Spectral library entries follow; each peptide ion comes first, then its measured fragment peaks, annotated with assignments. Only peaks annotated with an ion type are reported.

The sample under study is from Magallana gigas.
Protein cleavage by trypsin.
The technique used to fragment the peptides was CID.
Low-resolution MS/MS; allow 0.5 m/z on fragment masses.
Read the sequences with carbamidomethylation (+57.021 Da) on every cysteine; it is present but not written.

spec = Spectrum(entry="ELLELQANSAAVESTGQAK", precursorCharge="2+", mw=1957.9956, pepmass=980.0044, mass_to_charge=[356.38, 403.33, 467.35, 485.34, 504.33, 580.26, 591.33, 598.40, 702.40, 708.42, 720.37, 721.43, 726.38, 737.83, 779.42, 797.37, 819.42, 820.54, 872.46, 890.49, 891.47, 911.39, 944.46, 961.56, 998.58, 1048.52, 1049.42, 1051.60, 1052.63, 1069.53, 1070.61, 1122.53, 1140.69, 1145.53, 1162.59, 1163.61, 1216.58, 1217.54, 1222.63, 1233.61, 1234.59, 1239.73, 1240.63, 1344.64, 1351.78, 1361.62, 1362.69, 1368.68, 1369.67, 1457.70, 1474.81, 1475.69, 1603.77], height=[1237, 948, 1273, 1276, 1056, 1600, 4914, 1760, 991, 878, 9359, 2372, 1907, 1313, 2761, 3508, 7616, 1411, 626, 9433, 1959, 1160, 669, 8280, 1262, 4855, 1929, 626, 767, 1445, 828, 1384, 1847, 1065, 8651, 2988, 1363, 729, 1979, 9999, 3217, 3769, 1568, 1481, 687, 6508, 3032, 2134, 1158, 796, 1608, 1083, 784], label=["b3", "y4", "b4-H2O", "b4", "y5", "b5-H2O", "y6", "b5", "y7-H2O", "b6-H2O", "y7", "y7 M+1", "b6", "y15++", "b7-H2O", "b7", "y8", "y8 M+1", "y9-H2O", "y9", "y9 M+1", "b8", "y10-NH3", "y10", "b9", "y11", "y11 M+1", "b10-H2O", "b10-NH3", "b10", "b10 M+1", "b11-H2O", "b11", "y12-NH3", "y12", "y12 M+1", "y13-NH3", "y13-NH3 M+1", "b12-NH3", "y13", "y13 M+1", "b12", "b12 M+1", "y14-NH3", "b13-NH3", "y14", "y14 M+1", "b13", "b13 M+1", "y15-NH3", "y15", "y15 M+1", "y16"])
Certainty: 0.99

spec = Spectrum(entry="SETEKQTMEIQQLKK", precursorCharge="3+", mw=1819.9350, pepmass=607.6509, mass_to_charge=[558.25, 589.19, 644.39, 688.13, 740.39, 752.59, 803.10, 886.46], height=[2091, 9836, 1846, 3041, 1777, 2258, 9999, 1525], label=["b5-NH3", "b10++", "y5", "y11++", "y6-NH3", "y12++", "y13++", "y7"])
Certainty: 0.99

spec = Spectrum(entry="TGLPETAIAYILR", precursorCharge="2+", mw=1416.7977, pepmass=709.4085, mass_to_charge=[564.64, 574.04, 630.43, 635.49, 636.46, 652.46, 670.57, 671.53, 700.58, 748.56, 749.54, 783.49, 819.57, 820.61, 854.52, 855.51, 920.55, 921.60, 1146.66, 1147.66], height=[1250, 9999, 470, 763, 205, 220, 387, 136, 693, 591, 180, 281, 370, 154, 295, 137, 432, 186, 1664, 707], label=["y4", "y10++", "y11++", "y5", "y5 M+1", "b7-H2O", "b7", "b7 M+1", "prec-H2O++", "y6", "y6 M+1", "b8", "y7", "y7 M+1", "b9", "b9 M+1", "y8", "y8 M+1", "y10", "y10 M+1"])
Certainty: 0.99

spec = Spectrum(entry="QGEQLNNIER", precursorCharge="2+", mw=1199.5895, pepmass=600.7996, mass_to_charge=[304.24, 315.21, 417.31, 426.26, 427.24, 531.31, 539.30, 556.38, 557.39, 591.94, 645.39, 646.34, 758.48, 759.51, 767.48, 768.42, 880.42, 881.44, 886.52], height=[379, 211, 319, 613, 191, 442, 604, 760, 201, 9999, 1185, 270, 547, 259, 268, 158, 309, 191, 323], label=["y2", "b3", "y3", "b4-NH3", "b4-NH3 M+1", "y4", "b5-NH3", "b5", "b5 M+1", "prec-H2O++", "y5", "y5 M+1", "y6", "y6 M+1", "b7-NH3", "b7-NH3 M+1", "b8-NH3", "b8-NH3 M+1", "y7"])
Certainty: 0.99